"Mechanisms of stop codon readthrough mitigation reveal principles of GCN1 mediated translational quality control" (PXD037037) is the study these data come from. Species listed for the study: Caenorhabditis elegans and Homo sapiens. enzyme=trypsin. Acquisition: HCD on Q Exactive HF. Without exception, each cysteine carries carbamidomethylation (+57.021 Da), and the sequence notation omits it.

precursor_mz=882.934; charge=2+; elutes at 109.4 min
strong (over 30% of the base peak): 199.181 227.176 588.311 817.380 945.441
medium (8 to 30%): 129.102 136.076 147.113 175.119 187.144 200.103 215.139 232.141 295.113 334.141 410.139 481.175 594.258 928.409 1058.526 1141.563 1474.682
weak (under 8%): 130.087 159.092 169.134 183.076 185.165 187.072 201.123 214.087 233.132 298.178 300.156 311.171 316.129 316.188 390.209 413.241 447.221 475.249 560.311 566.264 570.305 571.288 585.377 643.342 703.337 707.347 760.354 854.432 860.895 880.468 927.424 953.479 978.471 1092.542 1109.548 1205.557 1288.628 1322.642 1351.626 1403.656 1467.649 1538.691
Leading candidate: IIADFM[Oxidation]IQGGDPTGTGR
How sure: 99%
PTMs: oxidation on M6
Chemical formula: C75H121N21O26S
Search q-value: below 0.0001
Protein match: Peptidyl-prolyl cis-trans isomerase (cyn-12, Q18445)
Position in protein: 54-70
Precursor neutral mass: 1763.853 Da
Fragment assignments: y(6) 588.311, a(2) 199.181, y(9) 817.380, y(10) 945.441, b(2) 227.176, y(11) 1058.526, ADFM[Oxidation] internal 481.175, y(10)-NH3 928.409, y(1) 175.119, DFM[Oxidation] internal 410.139, y(2) 232.141, FM[Oxidation] internal 295.113, ADF internal 334.141, y(12)-CH4SO 1141.563, y(4) 390.209, y(12) 1205.557, b(6) 707.347, y(8) 760.354, IAD internal 300.156, b(4) 413.241, y(13)-CH4SO 1288.628, y(15) 1538.691, y(14)-CH4SO 1403.656, b(6)-CH4SO 643.342, IADF internal 447.221, y(14) 1467.649, y(6)-H2O 570.305, y(6)-NH3 571.288, y(10)-H2O 927.424, b(5) 560.311, y(7) 703.337, AD internal 187.072